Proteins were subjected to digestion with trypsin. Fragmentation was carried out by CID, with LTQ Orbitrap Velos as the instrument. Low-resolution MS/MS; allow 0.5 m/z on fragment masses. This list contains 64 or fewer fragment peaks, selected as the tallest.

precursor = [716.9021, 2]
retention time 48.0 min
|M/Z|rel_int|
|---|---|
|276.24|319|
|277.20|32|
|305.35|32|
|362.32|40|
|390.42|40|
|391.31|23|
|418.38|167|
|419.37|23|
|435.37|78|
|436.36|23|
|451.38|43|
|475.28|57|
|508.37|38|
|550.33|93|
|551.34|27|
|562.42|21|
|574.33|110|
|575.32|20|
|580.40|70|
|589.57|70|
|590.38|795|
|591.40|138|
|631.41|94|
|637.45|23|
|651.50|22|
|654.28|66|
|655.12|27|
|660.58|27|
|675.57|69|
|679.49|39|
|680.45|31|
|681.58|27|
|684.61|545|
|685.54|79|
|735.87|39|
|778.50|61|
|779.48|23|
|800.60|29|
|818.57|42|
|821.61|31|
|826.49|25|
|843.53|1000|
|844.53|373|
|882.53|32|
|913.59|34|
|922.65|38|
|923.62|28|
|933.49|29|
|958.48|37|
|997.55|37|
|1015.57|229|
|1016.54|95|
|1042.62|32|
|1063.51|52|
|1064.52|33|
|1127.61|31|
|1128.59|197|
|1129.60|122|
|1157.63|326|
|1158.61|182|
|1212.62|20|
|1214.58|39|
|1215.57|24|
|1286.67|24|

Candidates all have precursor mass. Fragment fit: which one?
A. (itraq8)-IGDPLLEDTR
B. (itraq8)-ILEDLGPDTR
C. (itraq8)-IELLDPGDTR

(itraq8)-IGDPLLEDTR, candidate A.

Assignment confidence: 99%
Ion assignments:
276.24	y2
843.53	y7
958.48	y8
1015.57	y9
508.37	y9++
418.38	b1
475.28	b2
590.38	b3
800.60	b5
913.59	b6
1042.62	b7
1157.63	b8
826.49	y7-NH3
997.55	y9-H2O
390.42	a1
562.42	a3
419.37	b1 isotope
591.40	b3 isotope
844.53	y7 isotope
1016.54	y9 isotope
1158.61	b8 isotope